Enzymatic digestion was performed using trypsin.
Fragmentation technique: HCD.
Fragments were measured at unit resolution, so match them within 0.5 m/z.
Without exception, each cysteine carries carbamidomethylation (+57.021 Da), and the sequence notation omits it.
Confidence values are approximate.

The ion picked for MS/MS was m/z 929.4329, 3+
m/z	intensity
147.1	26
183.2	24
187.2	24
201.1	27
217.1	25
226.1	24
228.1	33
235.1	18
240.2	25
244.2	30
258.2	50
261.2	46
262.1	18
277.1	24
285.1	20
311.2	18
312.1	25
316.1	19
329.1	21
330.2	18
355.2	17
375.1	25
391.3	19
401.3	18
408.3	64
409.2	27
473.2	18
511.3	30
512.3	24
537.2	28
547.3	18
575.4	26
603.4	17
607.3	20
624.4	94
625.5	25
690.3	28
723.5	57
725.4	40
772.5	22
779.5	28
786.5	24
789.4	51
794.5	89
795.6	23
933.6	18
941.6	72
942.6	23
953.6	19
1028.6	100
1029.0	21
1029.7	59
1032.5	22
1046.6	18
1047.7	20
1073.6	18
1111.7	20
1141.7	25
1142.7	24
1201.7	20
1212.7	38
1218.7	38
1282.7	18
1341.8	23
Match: GGLM(+15.99)EADVNEEGVQEALSFAVSEFNK
Certainty: high, 99%
Mods: oxidation on M4
Chemical formula: C119H184N30O45S
Precursor mass error: +0.6 ppm
Intensity explained: 51%
Bond coverage: 18 of 25
Precursor neutral mass: 2785.277 Da
Residues whose order the peaks leave open: G1-L3, E5-A6, N9-G12, V13-Q14
Marked peaks: 147.1 y1; 261.2 y2; 408.3 y3; 537.2 y4; 624.4 y5; 723.5 y6; 794.5 y7; 941.6 y8; 1028.6 y9; 1141.7 y10; 1212.7 y11; 1341.8 y12; 228.1 b3; 375.1 b4; 575.4 b6; 690.3 b7; 789.4 b8; 1218.7 b12; 391.3 y3-NH3; 547.3 a6; 607.3 y5-NH3 or y11 2+; 1032.5 b10 or b20 2+; 625.5 y5 isotope; 795.6 y7 isotope